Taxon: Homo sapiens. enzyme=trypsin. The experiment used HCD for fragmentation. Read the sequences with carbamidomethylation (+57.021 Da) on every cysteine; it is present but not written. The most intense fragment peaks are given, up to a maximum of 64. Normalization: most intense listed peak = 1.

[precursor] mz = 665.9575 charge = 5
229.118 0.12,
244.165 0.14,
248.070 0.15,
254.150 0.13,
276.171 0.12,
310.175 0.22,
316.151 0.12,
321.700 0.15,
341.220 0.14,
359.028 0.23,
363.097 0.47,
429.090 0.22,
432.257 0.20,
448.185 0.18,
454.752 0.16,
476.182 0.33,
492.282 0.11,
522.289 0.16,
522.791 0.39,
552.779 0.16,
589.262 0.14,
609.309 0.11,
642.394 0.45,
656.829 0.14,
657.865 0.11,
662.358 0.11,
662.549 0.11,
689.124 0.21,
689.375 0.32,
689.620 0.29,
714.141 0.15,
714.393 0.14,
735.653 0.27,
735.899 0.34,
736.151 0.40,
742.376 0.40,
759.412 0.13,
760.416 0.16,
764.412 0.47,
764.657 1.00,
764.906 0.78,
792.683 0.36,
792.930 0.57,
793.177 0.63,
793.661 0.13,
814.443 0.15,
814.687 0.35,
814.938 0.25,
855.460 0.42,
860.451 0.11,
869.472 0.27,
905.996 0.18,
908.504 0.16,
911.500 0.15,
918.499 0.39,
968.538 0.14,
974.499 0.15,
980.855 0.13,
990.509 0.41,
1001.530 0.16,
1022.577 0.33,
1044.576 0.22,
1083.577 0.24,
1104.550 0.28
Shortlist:
#1 ASLDSVFSDKLHSKYELQQIKHEPIASVR (strong, 90%)
Explained intensity: 15%
Cleavages seen: 6 of 28
Protein's organism: Homo sapiens
Neutral mass: 3324.751 Da
Fragment assignments:
229.118 0.12 n/a,
244.165 0.14 a3,
248.070 0.15 n/a,
254.150 0.13 b3-H2O,
276.171 0.12 n/a,
310.175 0.22 n/a,
316.151 0.12 n/a,
321.700 0.15 y6^2,
341.220 0.14 n/a,
359.028 0.23 n/a,
363.097 0.47 n/a,
429.090 0.22 n/a,
432.257 0.20 y4,
448.185 0.18 n/a,
454.752 0.16 y8^2,
476.182 0.33 n/a,
492.282 0.11 n/a,
522.289 0.16 n/a,
522.791 0.39 n/a,
552.779 0.16 n/a,
589.262 0.14 n/a,
609.309 0.11 n/a,
642.394 0.45 y6,
656.829 0.14 n/a,
657.865 0.11 n/a,
662.358 0.11 parent-H2O^5,
662.549 0.11 parent-NH3^5,
689.124 0.21 n/a,
689.375 0.32 n/a,
689.620 0.29 n/a,
714.141 0.15 n/a,
714.393 0.14 n/a,
735.653 0.27 n/a,
735.899 0.34 n/a,
736.151 0.40 n/a,
742.376 0.40 n/a,
759.412 0.13 n/a,
760.416 0.16 n/a,
764.412 0.47 n/a,
764.657 1.00 n/a,
764.906 0.78 n/a,
792.683 0.36 n/a,
792.930 0.57 n/a,
793.177 0.63 n/a,
793.661 0.13 n/a,
814.443 0.15 n/a,
814.687 0.35 n/a,
814.938 0.25 n/a,
855.460 0.42 n/a,
860.451 0.11 n/a,
869.472 0.27 y22^3,
905.996 0.18 y15^2,
908.504 0.16 y8,
911.500 0.15 n/a,
918.499 0.39 y23^3,
968.538 0.14 n/a,
974.499 0.15 n/a,
980.855 0.13 n/a,
990.509 0.41 n/a,
1001.530 0.16 n/a,
1022.577 0.33 n/a,
1044.576 0.22 n/a,
1083.577 0.24 n/a,
1104.550 0.28 n/a